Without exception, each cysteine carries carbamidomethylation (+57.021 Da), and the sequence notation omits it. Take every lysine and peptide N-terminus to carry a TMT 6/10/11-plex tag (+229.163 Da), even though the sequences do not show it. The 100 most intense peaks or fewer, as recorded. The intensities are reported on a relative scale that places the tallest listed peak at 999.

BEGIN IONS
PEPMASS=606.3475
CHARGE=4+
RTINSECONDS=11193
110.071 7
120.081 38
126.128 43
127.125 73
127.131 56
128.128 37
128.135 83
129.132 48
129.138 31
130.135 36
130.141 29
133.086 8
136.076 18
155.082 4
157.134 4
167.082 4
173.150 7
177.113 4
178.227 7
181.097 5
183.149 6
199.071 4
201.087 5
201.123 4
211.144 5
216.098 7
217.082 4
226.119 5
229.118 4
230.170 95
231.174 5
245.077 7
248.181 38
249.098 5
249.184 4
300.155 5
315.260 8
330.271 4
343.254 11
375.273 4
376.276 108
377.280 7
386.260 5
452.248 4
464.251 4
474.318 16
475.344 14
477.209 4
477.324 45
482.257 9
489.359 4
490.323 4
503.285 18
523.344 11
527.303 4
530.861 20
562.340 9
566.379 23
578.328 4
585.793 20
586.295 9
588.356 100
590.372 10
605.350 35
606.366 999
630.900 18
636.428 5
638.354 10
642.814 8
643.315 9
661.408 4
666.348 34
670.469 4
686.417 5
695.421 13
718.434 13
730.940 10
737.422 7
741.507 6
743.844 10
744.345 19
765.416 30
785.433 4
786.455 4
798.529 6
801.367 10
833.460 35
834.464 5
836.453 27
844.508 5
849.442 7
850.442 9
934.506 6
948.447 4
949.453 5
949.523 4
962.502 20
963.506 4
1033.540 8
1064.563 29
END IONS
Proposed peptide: IFDIDEAEEAIKDVK - near certain
Mods: only the fixed ones
Formula: C101[13C]12H183N20[15N]3O34
Calculated monoisotopic mass: 2421.3611 Da
Precursor error: -0.1 ppm
Cleavages seen: 13 of 14
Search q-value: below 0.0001
Protein: Eukaryotic translation initiation factor 2 subunit 2 (Eif2s2, Q99L45)
Residues: 88-102
Order taken from the database: D3-I4
What each peak is:
120.081  imm(F)
126.128  reporter
127.125  reporter
127.131  reporter
128.128  reporter
128.135  reporter
129.132  reporter
129.138  reporter
130.135  reporter
130.141  reporter
230.170  intact tag
231.174  intact tag isotope
315.260  a1
343.254  b1
376.276  y1
377.280  y1 isotope
474.318  y4²⁺
475.344  y2
490.323  b2
530.861  y5²⁺
566.379  y6²⁺
590.372  y3
630.900  y7²⁺
686.417  y8-H2O²⁺
695.421  y8²⁺
718.434  b4
730.940  y9²⁺
786.455  y10-H2O²⁺
833.460  b5
834.464  b5 isotope
934.506  a6
962.502  b6
963.506  b6 isotope
1033.540  b7

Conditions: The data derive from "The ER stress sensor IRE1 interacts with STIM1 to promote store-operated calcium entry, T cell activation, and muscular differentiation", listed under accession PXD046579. Species sampled: Mus musculus. The peptides result from digestion with trypsin. The spectra come from Orbitrap Fusion Lumos, and fragmentation was by HCD.